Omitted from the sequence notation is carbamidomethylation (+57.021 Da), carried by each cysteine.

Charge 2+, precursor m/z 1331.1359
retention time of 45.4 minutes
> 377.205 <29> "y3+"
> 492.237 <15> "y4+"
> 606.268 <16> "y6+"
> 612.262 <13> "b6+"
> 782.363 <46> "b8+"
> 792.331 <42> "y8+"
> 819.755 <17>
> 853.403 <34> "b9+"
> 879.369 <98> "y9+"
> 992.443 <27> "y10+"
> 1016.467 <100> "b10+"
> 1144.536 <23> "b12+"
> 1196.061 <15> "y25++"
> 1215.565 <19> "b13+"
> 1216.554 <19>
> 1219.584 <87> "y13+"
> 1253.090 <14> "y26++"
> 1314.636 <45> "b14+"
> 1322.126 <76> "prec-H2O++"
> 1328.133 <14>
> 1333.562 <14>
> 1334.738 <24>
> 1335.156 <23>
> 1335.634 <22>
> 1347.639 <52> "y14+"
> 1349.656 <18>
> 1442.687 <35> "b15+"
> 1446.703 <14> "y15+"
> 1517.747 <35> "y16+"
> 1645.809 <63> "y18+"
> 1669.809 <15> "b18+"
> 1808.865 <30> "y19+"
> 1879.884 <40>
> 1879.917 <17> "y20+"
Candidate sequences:
1. GVNPDEAVAYGAAVQGGILSGEGGDETK | very high
Modifications: none
Theoretical neutral mass: 2660.2566 Da
Mass error: +0.3 ppm
Bond coverage: 16 of 27
Neutral mass: 2660.257 Da

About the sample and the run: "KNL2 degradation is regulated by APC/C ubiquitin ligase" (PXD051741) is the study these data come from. Taxonomy: Arabidopsis thaliana. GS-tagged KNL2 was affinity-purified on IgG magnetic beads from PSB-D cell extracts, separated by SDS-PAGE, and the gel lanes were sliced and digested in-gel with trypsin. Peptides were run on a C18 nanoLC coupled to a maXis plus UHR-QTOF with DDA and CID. Experimental condition: extract: IgG bead affinity purification, in-gel tryptic digest. The proteins underwent trypsin digestion. The spectra were recorded on maXis.